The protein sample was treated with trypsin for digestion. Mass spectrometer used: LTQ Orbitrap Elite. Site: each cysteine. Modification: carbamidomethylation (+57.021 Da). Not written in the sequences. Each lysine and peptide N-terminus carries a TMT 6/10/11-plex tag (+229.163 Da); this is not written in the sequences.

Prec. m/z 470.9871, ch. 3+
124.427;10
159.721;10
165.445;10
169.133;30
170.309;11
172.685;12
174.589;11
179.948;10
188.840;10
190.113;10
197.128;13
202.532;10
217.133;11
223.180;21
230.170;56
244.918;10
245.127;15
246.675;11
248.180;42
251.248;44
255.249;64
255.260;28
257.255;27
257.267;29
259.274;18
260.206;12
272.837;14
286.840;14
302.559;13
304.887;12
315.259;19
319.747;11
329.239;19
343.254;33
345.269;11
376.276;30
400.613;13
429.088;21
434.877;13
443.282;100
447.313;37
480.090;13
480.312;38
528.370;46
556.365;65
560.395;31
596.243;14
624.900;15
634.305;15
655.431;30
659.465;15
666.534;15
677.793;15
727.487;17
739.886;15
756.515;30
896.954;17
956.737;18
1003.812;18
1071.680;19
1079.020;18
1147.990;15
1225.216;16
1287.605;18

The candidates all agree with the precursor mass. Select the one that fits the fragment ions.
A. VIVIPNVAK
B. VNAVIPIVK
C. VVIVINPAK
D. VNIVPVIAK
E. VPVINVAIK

D - VNIVPVIAK. b and y ion matches: 3 for A, 3 for B, 3 for C, 9 for D and 4 for E.

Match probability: 99%
Ions assigned:
230.170	cleaved tag
329.239	b1
376.276	y1
443.282	b2
447.313	y2
528.370	a3
556.365	b3
560.395	y3
655.431	b4
659.465	y4
756.515	y5